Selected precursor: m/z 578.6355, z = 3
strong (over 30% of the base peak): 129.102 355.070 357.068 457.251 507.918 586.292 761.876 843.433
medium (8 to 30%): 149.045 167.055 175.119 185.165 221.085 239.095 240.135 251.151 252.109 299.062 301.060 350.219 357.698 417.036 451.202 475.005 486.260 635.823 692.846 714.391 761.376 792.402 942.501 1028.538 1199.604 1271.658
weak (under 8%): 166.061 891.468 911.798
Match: VLHNAQEVEKEPGQR 99%
Formula: C73H120N24O25 | Monoisotopic mass: 1732.8856 Da | Share of listed intensity explained: 60% | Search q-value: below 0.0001 | Organism: Homo sapiens | Observed mass: 1732.885 Da | Residues the ladder does not order: V1-L2, Q6-E7, P12-Q14
Annotation: 175.119 = y1, 457.251 = y4, 586.292 = y5, 714.391 = y6, 357.698 = y6++, 843.433 = y7, 942.501 = y8, 1199.604 = y10, 635.823 = y11++, 692.846 = y12++, 761.376 = y13++, 507.918 = y13+++, 350.219 = b3, 792.402 = b7, 891.468 = b8, 185.165 = a2, 251.151 = LH internal, 252.109 = HN internal, 451.202 = HNAQ internal, 486.260 = EVEK internal, 761.876 = y13++ M+1

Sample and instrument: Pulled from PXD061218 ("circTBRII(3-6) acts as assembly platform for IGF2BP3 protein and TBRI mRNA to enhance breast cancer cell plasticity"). The sample was prepared from Homo sapiens. Recorded for this sample: strain: MDA-MB-231; material: cell lysate; extract: RNA pull-down with biotinylated antisense probe, on-bead tryptic digest. Proteolysis was carried out with trypsin. How were the spectra acquired? On Orbitrap Exploris 480, using HCD.